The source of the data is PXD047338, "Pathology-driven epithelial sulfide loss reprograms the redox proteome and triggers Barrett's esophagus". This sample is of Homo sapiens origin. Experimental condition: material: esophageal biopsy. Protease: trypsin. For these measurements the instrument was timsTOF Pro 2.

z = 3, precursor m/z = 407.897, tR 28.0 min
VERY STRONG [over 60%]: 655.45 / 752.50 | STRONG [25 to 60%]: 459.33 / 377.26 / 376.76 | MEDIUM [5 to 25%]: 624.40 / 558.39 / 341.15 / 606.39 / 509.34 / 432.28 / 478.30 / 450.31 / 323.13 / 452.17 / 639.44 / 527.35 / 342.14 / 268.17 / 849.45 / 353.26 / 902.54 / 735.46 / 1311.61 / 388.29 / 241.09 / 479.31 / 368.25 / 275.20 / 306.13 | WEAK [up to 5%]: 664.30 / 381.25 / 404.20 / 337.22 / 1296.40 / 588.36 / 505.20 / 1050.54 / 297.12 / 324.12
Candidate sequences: {"(-18.01)-EETQPPVALKK": "moderate, 70%"}
Measured neutral mass: 1220.669 Da
Marked peaks: 241.09 -> b2, 268.17 -> int PVA, 275.20 -> y2, 324.12 -> b3-H2O, 368.25 -> y7-NH3^2, 376.76 -> y7^2, 381.25 -> int PVAL, 388.29 -> y3, 432.28 -> y8-NH3^2, 452.17 -> b4-H2O, 459.33 -> y4, 509.34 -> int PVALK, 558.39 -> y5, 606.39 -> int PPVALK, 655.45 -> y6, 664.30 -> b6, 752.50 -> y7